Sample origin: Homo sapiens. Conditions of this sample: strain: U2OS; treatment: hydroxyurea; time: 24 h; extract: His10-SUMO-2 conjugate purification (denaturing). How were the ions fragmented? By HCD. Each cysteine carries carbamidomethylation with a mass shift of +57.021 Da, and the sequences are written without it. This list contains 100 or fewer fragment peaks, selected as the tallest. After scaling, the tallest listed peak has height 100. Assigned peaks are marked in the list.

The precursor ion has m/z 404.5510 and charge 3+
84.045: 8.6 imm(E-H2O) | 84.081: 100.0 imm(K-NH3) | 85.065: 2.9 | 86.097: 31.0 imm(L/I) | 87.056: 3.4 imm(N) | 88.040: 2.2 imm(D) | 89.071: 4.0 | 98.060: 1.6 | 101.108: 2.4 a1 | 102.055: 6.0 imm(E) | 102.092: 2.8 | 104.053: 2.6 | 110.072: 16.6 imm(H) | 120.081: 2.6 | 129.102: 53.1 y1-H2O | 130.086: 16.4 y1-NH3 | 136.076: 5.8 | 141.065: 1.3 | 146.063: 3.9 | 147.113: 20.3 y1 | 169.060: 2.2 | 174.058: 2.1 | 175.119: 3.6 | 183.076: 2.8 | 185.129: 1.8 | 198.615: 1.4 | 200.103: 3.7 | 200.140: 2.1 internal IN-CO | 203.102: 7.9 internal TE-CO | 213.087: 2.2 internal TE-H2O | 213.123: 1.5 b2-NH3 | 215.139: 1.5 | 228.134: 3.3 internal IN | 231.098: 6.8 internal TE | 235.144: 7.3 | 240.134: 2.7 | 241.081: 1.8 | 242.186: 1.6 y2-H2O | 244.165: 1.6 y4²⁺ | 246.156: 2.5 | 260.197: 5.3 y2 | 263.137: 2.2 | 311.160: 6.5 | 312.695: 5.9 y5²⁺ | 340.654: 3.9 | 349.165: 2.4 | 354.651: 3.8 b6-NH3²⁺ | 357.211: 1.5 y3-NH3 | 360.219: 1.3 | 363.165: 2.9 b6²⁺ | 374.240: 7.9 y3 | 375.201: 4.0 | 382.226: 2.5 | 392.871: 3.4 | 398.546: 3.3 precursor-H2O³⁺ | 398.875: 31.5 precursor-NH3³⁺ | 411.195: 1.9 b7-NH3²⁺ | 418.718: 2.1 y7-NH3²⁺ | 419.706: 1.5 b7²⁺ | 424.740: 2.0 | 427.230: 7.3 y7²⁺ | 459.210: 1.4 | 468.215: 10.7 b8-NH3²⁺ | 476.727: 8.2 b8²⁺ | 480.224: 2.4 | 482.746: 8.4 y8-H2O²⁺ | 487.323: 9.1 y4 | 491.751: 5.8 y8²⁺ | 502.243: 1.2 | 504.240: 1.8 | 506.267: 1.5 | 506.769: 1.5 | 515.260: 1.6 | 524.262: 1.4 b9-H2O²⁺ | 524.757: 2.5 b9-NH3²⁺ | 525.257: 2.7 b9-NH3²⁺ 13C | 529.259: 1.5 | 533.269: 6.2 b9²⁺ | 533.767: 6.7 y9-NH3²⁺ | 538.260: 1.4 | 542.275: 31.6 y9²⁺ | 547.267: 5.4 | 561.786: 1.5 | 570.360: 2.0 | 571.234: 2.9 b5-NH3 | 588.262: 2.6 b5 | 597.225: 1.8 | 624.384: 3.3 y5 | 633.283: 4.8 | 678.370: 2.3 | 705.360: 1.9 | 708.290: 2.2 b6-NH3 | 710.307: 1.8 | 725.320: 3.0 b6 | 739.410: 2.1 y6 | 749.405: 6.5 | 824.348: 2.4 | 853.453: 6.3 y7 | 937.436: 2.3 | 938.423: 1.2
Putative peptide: KTENDHINLK, probability 99%
Molecular formula: C51H86N16O18 | Calculated mass: 1210.6306 Da | Precursor error: +0.5 ppm | Matched intensity: 78% | Taxon: Homo sapiens | Precursor neutral mass: 1210.631 Da | Order not fixed by the main ion series: none